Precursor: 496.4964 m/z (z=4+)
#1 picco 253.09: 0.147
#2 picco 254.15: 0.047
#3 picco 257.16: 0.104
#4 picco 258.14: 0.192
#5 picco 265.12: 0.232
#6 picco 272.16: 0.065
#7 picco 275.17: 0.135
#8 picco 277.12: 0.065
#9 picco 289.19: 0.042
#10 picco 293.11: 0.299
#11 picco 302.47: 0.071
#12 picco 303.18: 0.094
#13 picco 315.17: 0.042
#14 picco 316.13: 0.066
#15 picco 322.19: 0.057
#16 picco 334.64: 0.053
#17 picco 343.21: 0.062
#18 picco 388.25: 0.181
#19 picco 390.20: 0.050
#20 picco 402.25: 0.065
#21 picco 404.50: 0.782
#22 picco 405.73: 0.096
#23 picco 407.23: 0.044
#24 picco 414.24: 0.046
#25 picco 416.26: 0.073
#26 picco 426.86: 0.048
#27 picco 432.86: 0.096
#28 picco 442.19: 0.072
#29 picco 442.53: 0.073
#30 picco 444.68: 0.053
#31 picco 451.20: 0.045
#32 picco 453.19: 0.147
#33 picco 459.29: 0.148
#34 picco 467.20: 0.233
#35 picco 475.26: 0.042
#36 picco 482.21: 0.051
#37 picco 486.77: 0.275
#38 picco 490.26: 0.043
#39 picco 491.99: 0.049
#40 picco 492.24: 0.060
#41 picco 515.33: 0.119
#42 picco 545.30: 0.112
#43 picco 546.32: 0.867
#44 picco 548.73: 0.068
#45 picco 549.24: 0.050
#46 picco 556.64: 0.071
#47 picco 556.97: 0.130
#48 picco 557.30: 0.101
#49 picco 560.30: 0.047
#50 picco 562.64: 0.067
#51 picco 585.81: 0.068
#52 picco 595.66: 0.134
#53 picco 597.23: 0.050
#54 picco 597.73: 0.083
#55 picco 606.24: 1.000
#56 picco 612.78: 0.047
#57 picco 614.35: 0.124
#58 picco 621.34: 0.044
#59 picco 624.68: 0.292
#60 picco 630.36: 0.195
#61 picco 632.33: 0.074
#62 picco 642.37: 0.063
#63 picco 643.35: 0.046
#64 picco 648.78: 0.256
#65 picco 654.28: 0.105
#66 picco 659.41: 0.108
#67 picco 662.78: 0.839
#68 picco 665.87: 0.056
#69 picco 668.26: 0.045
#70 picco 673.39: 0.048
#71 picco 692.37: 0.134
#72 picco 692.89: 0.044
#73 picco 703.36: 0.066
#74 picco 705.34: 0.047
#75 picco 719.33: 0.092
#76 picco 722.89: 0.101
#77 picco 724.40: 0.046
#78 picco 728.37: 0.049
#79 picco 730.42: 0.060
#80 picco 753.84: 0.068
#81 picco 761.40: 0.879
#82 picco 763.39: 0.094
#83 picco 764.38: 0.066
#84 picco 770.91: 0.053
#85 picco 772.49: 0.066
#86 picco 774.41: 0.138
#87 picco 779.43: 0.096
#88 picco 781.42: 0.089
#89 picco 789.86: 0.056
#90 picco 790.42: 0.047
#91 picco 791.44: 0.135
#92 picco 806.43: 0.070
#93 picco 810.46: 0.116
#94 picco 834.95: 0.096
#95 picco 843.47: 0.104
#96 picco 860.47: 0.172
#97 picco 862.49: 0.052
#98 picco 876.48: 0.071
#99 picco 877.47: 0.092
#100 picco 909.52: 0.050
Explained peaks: 275.17 (y2+), 388.25 (y3+), 459.29 (y4+), 546.32 (y5+), 659.41 (y6+), 772.49 (y7+), 253.09 (b2+), 277.12 (b5++), 668.26 (b6+), 334.64 (b6++), 467.20 (b8++), 548.73 (b9++), 606.24 (b10++), 404.50 (b10+++), 662.78 (b11++), 442.19 (b11+++), 719.33 (b12++), 257.16 (y2-H2O+), 258.14 (y2-NH3+), 585.81 (y10-NH3++), 597.23 (b10-H2O++), 597.73 (b10-NH3++), 654.28 (b11-NH3++), 753.84 (b13-H2O++), 491.99 (precursor-H2O++++), 492.24 (precursor-NH3++++), 254.15 (int LSA-H2O), 272.16 (int LSA), 442.53 (b11+++ 13C)
Peptide call: HDKDGDQHYDLLSALQK (high)
Elemental formula: C85H131N25O30
Mass error: +3.6 ppm
Intensity explained: 45%
Cleavages seen: 11 of 16
Protein's organism: Myxococcus xanthus
Apparently also in the isolation window: MVMDLVQR (2+, m/z 496.26): 303.18 (y2+), 402.25 (y3+), 515.33 (y4+), 630.36 (y5+), 761.40 (y6+)

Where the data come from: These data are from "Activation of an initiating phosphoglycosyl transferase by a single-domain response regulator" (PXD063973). The sample material stems from Myxococcus xanthus DK 1622. Conditions of this sample: strain: DK1622 background; material: cells. Proteins were cut into peptides with trypsin. The mass spectrometer used was Orbitrap Exploris 480, with HCD as the fragmentation method.